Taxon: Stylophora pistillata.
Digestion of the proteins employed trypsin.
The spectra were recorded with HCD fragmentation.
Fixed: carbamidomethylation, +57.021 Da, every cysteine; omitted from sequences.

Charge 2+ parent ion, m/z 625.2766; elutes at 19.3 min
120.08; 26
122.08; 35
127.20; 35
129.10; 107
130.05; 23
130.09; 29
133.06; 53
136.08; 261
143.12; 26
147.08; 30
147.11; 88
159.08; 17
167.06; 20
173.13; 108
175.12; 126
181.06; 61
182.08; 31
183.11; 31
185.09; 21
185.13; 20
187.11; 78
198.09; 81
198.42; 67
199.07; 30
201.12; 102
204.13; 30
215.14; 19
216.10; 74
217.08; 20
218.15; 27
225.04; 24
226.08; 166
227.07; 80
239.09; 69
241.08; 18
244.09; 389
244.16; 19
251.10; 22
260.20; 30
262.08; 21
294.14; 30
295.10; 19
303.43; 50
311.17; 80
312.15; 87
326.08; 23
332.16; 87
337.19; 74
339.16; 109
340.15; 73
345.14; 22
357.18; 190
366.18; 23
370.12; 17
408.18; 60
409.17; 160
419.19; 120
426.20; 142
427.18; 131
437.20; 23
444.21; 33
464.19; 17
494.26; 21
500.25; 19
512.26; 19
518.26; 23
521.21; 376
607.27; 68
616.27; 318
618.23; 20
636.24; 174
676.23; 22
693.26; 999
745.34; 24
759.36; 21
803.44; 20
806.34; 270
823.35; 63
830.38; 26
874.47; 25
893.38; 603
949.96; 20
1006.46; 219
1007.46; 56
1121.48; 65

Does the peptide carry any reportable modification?
The answer is no.

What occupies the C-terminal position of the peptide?
R, that is, arginine.

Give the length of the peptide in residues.
Peptide length = 11 residues.

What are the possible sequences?
1) QDISIGDGCER | 0.99

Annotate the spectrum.
173.13 = int(IS-CO); 175.12 = y(1); 183.11 = int(IS-H2O); 201.12 = int(IS); 216.10 = a(2); 226.08 = b(2)-H2O; 227.07 = b(2)-NH3; 244.09 = b(2); 339.16 = b(3)-H2O; 340.15 = b(3)-NH3; 357.18 = b(3); 426.20 = b(4)-H2O; 427.18 = b(4)-NH3; 444.21 = b(4); 464.19 = y(3); 521.21 = y(4); 616.27 = p-H2O^2; 618.23 = y(5)-H2O; 636.24 = y(5); 676.23 = y(6)-NH3; 693.26 = y(6); 806.34 = y(7); 893.38 = y(8); 1006.46 = y(9); 1121.48 = y(10)

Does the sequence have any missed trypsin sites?
The peptide contains none.

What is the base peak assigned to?
mz=693.26; ion=y(6); description=the last 6 residues (GDGCER), charge 1+

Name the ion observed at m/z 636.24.
m/z: 636.24 | Ion: y(5) | Description: the last 5 residues (DGCER), charge 1+